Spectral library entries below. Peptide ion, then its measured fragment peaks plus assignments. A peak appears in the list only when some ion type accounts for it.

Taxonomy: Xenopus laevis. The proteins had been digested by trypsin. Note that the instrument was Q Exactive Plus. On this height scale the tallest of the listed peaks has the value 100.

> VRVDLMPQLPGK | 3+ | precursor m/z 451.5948
104.0532	75	imm M
129.1023	12	y1-H2O+
147.1125	7	y1+
186.1230	26	y2-H2O+
204.1330	7	y2+
226.1178	46	PQ internal
301.1861	63	y3+
320.1941	33	y6++
339.2019	12	PQL internal
414.2679	26	y4+
470.2693	100	b4+
583.3555	93	b5+
639.3867	44	y6+
686.4003	12	a6+
714.3906	36	b6+
Match probability: 0.99

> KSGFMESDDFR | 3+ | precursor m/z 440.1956
102.0553	54	imm E
104.0532	54	imm M
120.0809	45	imm F
158.0927	5	y1-NH3+
175.0713	3	SD-CO internal
175.1189	25	y1+
203.0666	4	SD internal
216.1349	3	b2+
292.1284	12	SGF internal
322.1870	100	y2+
420.2233	30	b4+
437.2143	31	y3+
551.2650	14	b5+
552.2414	16	y4+
639.2728	42	y5+
680.3024	9	b6+
750.3075	15	b7-NH3+
768.3140	11	y6+
Match probability: 0.99

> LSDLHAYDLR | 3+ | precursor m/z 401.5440
86.0969	100	imm L/I
110.0715	38	imm H
136.0752	2	imm Y
158.0919	1	y1-NH3+
173.1284	6	a2+
175.0703	1	SD-CO internal
175.1186	11	y1+
201.1229	6	b2+
203.0662	4	SD internal
209.1030	5	HA internal
251.1503	8	LH internal
271.1750	1	y2-NH3+
288.2023	67	y2+
322.1863	1	LHA internal
366.1768	1	DLH internal
387.6974	17	y6++
403.2292	2	y3+
437.2135	1	DLHA internal
444.2403	5	y7++
453.2096	8	SDLH internal
487.1918	7	HAYD internal
545.2680	7	y9++
566.2936	7	b5+
637.3297	26	b6+
774.3894	9	y6+
Match probability: 0.99

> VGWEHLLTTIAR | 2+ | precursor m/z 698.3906
102.0552	8	imm E
110.0713	26	imm H
129.1020	12	a2+
157.1335	9	IA-CO internal
158.0918	3	y1-NH3+
159.0912	84	imm W
175.1183	29	y1+
185.1277	18	IA internal
199.1804	8	LL-CO internal
223.1550	8	HL-CO internal
227.1745	3	LL internal
229.1290	3	y2-NH3+
244.1093	13	GW internal
246.1555	7	y2+
249.0973	7	EH-H2O internal
251.1489	20	HL internal
267.1083	12	EH internal
316.1281	8	WE internal
343.1747	18	b3+
359.2371	7	y3+
362.1796	3	EHL-H2O internal
373.1505	3	GWE internal
380.1913	4	EHL internal
444.2212	3	a4+
453.1879	8	WEH internal
460.2872	12	y4+
462.7834	54	y8++
472.2158	13	b4+
510.2111	7	GWEH internal
518.3013	11	y9-H2O++
527.3036	12	y9++
561.3331	45	y5+
581.2851	19	a5+
609.2751	22	b5+
611.8360	3	y10-NH3++
620.3459	18	y10++
648.8544	41	y11++
674.4175	100	y6+
689.3849	12	precursor-H2O++
694.3613	12	a6+
722.3599	19	b6+
787.5016	92	y7+
835.4425	7	b7+
924.5606	71	y8+
1035.5896	3	y9-H2O+
1053.6036	28	y9+
Match probability: 0.99